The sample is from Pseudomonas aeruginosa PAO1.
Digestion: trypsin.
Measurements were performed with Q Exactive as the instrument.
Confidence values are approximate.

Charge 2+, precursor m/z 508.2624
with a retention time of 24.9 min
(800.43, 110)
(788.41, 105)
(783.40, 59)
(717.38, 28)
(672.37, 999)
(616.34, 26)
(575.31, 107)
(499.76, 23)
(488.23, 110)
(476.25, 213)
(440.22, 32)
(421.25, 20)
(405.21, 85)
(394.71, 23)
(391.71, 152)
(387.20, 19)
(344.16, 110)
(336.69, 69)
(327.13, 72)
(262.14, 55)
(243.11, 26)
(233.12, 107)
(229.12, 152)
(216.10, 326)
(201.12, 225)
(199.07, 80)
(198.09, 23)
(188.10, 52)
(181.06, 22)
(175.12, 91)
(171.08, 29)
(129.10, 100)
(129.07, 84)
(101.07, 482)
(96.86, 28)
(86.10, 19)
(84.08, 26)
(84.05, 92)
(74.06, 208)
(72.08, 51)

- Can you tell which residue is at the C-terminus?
  It is arginine (R).

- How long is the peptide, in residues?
  9 residues long.

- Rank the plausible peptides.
  TNQPVATER, probability 99%

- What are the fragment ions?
  175.12 y_1 +R, 405.21 y_3 +TE, 476.25 y_4 +A, 575.31 y_5 +V, 672.37 y_6 +P, 336.69 y_6²⁺, 800.43 y_7 +Q, 216.10 b_2 +TN, 344.16 b_3 +Q, 387.20 y_3-H2O, 783.40 y_7-NH3, 391.71 y_7-H2O²⁺, 198.09 b_2-H2O, 199.07 b_2-NH3, 327.13 b_3-NH3, 74.06 a_1, 188.10 a_2, 243.11 NQ internal, 72.08 immonium V, 84.05 immonium E-H2O, 101.07 immonium Q